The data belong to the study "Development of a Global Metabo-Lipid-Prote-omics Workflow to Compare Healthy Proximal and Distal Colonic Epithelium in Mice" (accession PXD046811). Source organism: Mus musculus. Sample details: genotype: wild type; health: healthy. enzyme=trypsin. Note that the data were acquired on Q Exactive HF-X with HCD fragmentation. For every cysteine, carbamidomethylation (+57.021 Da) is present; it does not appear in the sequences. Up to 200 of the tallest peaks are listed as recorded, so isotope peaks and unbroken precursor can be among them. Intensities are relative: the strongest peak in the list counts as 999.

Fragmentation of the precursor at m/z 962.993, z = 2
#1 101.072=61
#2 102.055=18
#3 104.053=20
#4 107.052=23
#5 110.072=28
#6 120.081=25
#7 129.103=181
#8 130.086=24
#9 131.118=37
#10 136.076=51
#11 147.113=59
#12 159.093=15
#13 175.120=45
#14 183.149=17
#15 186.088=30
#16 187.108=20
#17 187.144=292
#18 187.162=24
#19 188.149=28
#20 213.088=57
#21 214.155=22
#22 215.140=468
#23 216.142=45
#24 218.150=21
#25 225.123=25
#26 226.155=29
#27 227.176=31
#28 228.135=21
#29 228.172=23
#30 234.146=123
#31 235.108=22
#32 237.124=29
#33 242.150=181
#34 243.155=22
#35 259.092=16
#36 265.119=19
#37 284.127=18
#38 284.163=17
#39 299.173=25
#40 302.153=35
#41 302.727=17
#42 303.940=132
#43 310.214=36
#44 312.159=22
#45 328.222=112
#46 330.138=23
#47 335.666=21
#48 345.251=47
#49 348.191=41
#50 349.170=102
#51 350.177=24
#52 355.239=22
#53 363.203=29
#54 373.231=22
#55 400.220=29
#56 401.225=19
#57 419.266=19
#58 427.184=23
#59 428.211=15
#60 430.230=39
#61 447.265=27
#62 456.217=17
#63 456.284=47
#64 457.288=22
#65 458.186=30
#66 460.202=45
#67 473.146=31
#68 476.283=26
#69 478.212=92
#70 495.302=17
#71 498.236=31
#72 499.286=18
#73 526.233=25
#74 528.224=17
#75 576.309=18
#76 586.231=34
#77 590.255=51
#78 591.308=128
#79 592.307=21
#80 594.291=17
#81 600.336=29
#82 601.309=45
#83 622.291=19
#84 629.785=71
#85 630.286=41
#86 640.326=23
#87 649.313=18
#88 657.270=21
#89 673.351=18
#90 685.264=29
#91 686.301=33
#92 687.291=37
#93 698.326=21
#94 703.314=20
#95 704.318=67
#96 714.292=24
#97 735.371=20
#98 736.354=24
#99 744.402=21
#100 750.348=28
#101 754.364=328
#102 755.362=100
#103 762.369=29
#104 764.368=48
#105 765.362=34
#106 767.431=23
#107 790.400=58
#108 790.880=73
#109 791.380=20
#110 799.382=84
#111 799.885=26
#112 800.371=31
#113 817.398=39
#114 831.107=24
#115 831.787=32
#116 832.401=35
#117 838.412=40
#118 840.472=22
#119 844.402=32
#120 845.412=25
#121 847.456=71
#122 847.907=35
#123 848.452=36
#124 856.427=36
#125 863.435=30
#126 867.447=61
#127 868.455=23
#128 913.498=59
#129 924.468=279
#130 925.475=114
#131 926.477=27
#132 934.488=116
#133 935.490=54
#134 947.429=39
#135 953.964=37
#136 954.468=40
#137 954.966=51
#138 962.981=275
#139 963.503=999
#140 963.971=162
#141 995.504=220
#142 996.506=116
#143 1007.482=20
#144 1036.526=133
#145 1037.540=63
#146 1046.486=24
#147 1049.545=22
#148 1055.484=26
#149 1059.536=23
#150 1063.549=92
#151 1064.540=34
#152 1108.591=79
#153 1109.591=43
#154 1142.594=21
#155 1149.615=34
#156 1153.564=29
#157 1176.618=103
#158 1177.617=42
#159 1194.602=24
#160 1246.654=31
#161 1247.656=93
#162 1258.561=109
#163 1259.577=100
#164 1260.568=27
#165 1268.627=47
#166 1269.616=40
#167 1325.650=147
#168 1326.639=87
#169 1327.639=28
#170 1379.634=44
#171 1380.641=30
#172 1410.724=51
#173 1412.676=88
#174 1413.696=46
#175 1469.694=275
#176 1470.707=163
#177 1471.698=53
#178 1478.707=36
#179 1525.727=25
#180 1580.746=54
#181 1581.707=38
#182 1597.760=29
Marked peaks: 147.113 -> y1 +K, 234.146 -> y2 +S, 349.170 -> y3 +D, 478.212 -> y4 +E, 591.308 -> y5 +L, 754.364 -> y6 +Y, 867.447 -> y7 +I, 924.468 -> y8 +G, 995.504 -> y9 +A, 1108.591 -> y10 +L, 1268.627 -> y11 +C, 1325.650 -> y12 +G, 1412.676 -> y13 +S, 1469.694 -> y14 +G, 1597.760 -> y15 +Q, 799.382 -> y15 2+, 215.140 -> b2 +TL, 328.222 -> b3 +L, 456.284 -> b4 +Q, 600.336 -> b6 +GS, 817.398 -> b8 +GC, 129.103 -> y1-H2O, 130.086 -> y1-NH3, 460.202 -> y4-H2O, 736.354 -> y6-H2O, 698.326 -> y13-NH3 2+, 1580.746 -> y15-NH3, 310.214 -> b3-H2O, 640.326 -> b7-NH3, 800.371 -> b8-NH3, 187.144 -> a2, 186.088 -> internal QG, 214.155 -> internal LQ-CO, 227.176 -> internal LL, 242.150 -> internal LQ, 299.173 -> internal LQG, 101.072 -> immonium Q, 102.055 -> immonium E, 136.076 -> immonium Y, 188.149 -> a2 M+1, 216.142 -> b2 M+1, 243.155 -> internal LQ M+1, 350.177 -> y3 M+1, 457.288 -> b4 M+1, 592.307 -> y5 M+1, 755.362 -> y6 M+1, 799.885 -> y15 2+ M+1, 868.455 -> y7 M+1, 925.475 -> y8 M+1, 926.477 -> y8 M+2, 996.506 -> y9 M+1, 1109.591 -> y10 M+1, 1470.707 -> y14 M+1, 1471.698 -> y14 M+2
Match: TLLQGSGCLAGIYLEDSK (confidence 99%)
Calculated monoisotopic mass: 1923.9612 Da; Matched intensity: 45%; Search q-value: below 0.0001; Protein: Plectin (Plec, Q9QXS1); Location: 3493-3510; Measured neutral mass: 1923.971 Da